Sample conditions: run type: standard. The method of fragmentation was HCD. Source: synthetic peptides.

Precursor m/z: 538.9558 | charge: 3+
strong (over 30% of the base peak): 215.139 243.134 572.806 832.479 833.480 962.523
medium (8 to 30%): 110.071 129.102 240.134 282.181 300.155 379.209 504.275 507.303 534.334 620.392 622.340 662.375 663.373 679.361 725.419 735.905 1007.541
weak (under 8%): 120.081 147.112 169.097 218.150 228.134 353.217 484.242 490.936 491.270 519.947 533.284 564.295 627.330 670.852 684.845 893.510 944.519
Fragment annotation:
immonium H 110.071
immonium F 120.081
b3-18 240.134
y3 379.209
y12^3+ 490.936
y12^3+ isotope 491.270
y8^2+ 504.275
y4 507.303
y13^3+ 519.947
precursor-17^3+ 533.284
y9-17^2+ 564.295
y9^2+ 572.806
y5 620.392
y10^2+ 622.340
y11-17^2+ 670.852
y11^2+ 679.361
y12^2+ 735.905
y7 893.510
y8 1007.541
Putative IDs:
1. GSLNVHNC[+57.0215]LIKFGR (99%)
Chemical formula: C70H115N23O19S; Calculated mass: 1613.8460 Da; Matched intensity: 39%; Cleavages seen: 10 of 13; Measured neutral mass: 1613.846 Da; Order not shown by the fragments: C8-L9, F12-R14